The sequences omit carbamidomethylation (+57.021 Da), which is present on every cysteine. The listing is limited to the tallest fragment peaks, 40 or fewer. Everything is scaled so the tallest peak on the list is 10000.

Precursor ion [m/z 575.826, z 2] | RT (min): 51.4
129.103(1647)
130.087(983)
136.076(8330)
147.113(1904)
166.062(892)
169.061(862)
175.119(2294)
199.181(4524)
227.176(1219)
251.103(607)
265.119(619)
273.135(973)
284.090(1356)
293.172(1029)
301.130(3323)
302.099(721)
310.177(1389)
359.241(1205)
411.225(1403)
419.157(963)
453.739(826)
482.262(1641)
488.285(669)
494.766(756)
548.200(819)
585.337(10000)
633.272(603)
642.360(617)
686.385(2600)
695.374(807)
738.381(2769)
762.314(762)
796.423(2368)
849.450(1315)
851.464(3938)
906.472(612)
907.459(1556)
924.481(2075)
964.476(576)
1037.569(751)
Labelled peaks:
mz,ion
136.08,immonium Y
199.18,a2
796.42,y7
924.48,y8
147.11,y1
129.10,y1-H2O
482.26,y4
907.46,y8-NH3
411.23,y3
310.18,y2
227.18,b2
130.09,y1-NH3
453.74,y8-H2O++
695.37,y6
1037.57,y9
265.12,internal-TY
906.47,y8-H2O
Assignment: ILQTNVATYK
ID confidence: 99%
Calculated mass: 1149.6394 Da
Measured neutral mass: 1149.637 Da
Apparently also in the isolation window: EGDYTPEALR (2+, m/z 575.77): y1 175.12, b3 302.10, y3 359.24, y4 488.29, y5 585.34, y6 686.39, y7 849.45, y8 964.48

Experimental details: Species sampled: Bombyx mori. Recorded for this sample: material: whole animal; time: pupa, day 3 post-pupation; stage: pupa. Protease: trypsin. Peptides were fragmented with HCD and the spectra were recorded on Orbitrap Exploris 480.